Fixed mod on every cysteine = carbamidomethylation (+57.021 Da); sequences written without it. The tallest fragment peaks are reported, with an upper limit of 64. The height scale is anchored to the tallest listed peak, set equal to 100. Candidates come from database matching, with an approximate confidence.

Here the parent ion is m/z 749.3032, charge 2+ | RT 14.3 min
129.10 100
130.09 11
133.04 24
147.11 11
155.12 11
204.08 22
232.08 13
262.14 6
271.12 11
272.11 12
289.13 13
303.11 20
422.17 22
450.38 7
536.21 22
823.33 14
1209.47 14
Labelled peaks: 129.10 = y1-H2O; 130.09 = y1-NH3; 133.04 = imm. C(cam); 147.11 = y1; 204.08 = internal-CA-CO; 232.08 = internal-CA; 262.14 = y2; 271.12 = b2-H2O; 272.11 = b2-NH3; 289.13 = b2; 303.11 = internal-CAA; 422.17 = y3; 536.21 = y4; 823.33 = y7; 1209.47 = y11
Assignment: KCAADESAENCDK
Reliability: secure
Close rivals: n/a
Mods: only the fixed ones | Formula: C56H92N18O26S2 | Monoisotopic mass: 1496.5872 Da | Precursor mass error: +3.1 ppm | Matched intensity: 95% | Protein: Albumin (ALB, P35747) | Position in protein: 76-88 | Neutral mass: 1496.592 Da | Order not shown by the fragments: K1-C2, A3-E6, S7-E9

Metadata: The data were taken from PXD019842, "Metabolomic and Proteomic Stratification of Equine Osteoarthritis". The material is from Equus caballus. Recorded for this sample: material: synovial fluid; extract: native (no depletion). The proteins had been digested by trypsin. The experiment used Q Exactive as its mass spectrometer.